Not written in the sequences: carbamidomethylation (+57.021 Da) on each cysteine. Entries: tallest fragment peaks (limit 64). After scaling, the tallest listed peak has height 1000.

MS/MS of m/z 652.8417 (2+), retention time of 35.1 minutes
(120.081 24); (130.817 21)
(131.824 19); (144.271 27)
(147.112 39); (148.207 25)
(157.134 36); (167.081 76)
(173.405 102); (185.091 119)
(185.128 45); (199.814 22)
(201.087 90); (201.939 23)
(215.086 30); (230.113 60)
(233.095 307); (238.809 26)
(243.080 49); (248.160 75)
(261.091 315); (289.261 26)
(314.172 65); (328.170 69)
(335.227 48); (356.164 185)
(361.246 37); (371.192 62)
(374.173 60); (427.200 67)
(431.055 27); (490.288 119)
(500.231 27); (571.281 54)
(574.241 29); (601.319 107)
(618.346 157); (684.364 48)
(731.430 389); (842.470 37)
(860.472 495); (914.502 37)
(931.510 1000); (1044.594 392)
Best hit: EMIAEIQELTK - 99%
PTMs: none
Matched intensity: 81%
Backbone bonds with an ion: 9 of 10
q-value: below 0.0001
From protein: ABC1 atypical kinase-like domain-containing protein (ubiB1, A0A0D8FSK2)
Protein positions: 422-432
Organism: Ferrimicrobium acidiphilum
Termini: one end was not made by the enzyme
Peak labels: 147.112: y1; 248.160: y2; 361.246: y3; 490.288: y4; 618.346: y5; 731.430: y6; 860.472: y7; 931.510: y8; 1044.594: y9; 261.091: b2; 374.173: b3; 601.319: y5-NH3; 243.080: b2-H2O; 356.164: b3-H2O; 427.200: b4-H2O; 233.095: a2; 157.134: int IA-CO; 185.128: int IA; 201.087: int AE; 314.172: int IAE; 371.192: int EIQ

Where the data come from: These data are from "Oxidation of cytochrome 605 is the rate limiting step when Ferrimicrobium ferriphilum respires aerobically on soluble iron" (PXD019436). Sample species: Ferrimicrobium acidiphilum DSM 19497. Enzyme: trypsin. The fragmentation method was HCD, and the measurements were made on Orbitrap Fusion.